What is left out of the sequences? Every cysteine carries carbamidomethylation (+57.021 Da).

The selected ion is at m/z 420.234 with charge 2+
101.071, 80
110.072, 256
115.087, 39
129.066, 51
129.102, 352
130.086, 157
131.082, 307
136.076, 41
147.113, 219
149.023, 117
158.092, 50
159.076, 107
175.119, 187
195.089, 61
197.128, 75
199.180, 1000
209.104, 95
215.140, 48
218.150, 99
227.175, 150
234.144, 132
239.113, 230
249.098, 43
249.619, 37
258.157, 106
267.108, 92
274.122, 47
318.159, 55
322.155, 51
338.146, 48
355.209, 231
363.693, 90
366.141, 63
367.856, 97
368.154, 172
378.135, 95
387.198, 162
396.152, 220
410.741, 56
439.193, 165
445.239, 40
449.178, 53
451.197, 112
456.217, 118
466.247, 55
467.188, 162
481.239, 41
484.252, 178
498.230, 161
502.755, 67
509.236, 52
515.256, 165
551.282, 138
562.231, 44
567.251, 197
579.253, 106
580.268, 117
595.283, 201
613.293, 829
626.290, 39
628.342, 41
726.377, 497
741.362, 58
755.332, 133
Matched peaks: 147.113 y1 +K; 218.150 y2 +A; 355.209 y3 +H; 484.252 y4 +E; 613.293 y5 +E; 726.377 y6 +L; 363.693 y6(2+); 227.175 b2 +LL; 129.102 y1-H2O; 130.086 y1-NH3; 595.283 y5-H2O; 199.180 a2; 209.104 internal-HA; 239.113 internal-EH-CO; 249.098 internal-EH-H2O; 267.108 internal-EH; 338.146 internal-EHA; 396.152 internal-EEH; 467.188 internal-EEHA; 509.236 internal-LEEH; 110.072 H immonium
Peptide matches:
#1 LLEEHAK	99%
Mods: none | Chemical formula: C37H62N10O12 | Cleavages seen: 6 of 6 | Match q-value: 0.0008 | Species: Mus musculus | Measured neutral mass: 838.453 Da | Residues the ladder does not order: none

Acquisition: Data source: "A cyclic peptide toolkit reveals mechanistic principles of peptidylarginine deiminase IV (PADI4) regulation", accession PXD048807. Sample source (organism): Mus musculus. Conditions of this sample: strain: E14 mouse embryonic stem cells; material: cell lysate; genotype: stable expression of human PADI4; extract: cyclic peptide pull-down. The digest was prepared with trypsin. Instrument = Q Exactive; fragmentation = HCD.